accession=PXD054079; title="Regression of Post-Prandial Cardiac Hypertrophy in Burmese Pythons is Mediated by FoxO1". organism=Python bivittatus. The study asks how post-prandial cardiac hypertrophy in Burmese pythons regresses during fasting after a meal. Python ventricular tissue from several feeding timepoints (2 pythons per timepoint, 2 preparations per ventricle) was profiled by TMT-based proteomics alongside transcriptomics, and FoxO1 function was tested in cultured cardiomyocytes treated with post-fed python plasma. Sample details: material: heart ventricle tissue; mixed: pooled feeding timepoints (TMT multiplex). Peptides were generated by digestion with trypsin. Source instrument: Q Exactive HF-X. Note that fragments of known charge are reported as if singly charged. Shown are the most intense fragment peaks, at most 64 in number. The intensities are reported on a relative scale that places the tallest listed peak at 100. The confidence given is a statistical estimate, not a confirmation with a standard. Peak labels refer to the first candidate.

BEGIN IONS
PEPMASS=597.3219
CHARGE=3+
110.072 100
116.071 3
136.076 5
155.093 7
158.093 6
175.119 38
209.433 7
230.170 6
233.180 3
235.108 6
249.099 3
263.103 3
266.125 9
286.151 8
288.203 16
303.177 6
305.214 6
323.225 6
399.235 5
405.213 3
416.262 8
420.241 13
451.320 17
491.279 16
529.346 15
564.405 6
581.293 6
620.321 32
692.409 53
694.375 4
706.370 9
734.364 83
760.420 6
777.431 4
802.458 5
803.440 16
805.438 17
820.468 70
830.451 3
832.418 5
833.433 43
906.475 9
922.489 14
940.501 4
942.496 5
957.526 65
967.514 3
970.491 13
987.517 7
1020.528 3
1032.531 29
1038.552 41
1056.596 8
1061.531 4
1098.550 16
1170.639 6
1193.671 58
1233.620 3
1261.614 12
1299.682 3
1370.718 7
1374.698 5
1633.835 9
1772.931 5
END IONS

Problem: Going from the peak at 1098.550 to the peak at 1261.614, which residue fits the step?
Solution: The residue mass of tyrosine (Y) is 163.063, which matches the gap of 163.064.

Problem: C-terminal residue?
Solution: R, that is, arginine.

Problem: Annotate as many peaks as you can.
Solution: 110.072 Imm-H | 136.076 Imm-Y | 158.093 y1-NH3+ | 175.119 y1+ | 266.125 HQ internal | 286.151 y2-NH3+ | 303.177 y2+ | 305.214 tag ion | 399.235 y3-NH3+ | 405.213 QYL internal | 416.262 y3+ | 420.241 b1+ | 491.279 b2+ | 529.346 y4+ | 620.321 b3+ | 692.409 y5+ | 706.370 a4+ | 734.364 b4+ | 803.440 y6-NH3+ | 805.438 a5+ | 820.468 y6+ | 833.433 b5+ | 940.501 y7-NH3+ | 942.496 a6+ | 957.526 y7+ | 970.491 b6+ | 1056.596 y8+ | 1098.550 b7+ | 1170.639 y9+ | 1233.620 a8+ | 1261.614 b8+ | 1299.682 y10+ | 1370.718 y11+ | 1374.698 b9+

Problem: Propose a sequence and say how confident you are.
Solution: {"[TMTpro]-DAENVHQYLLQR": "very high, 99%"}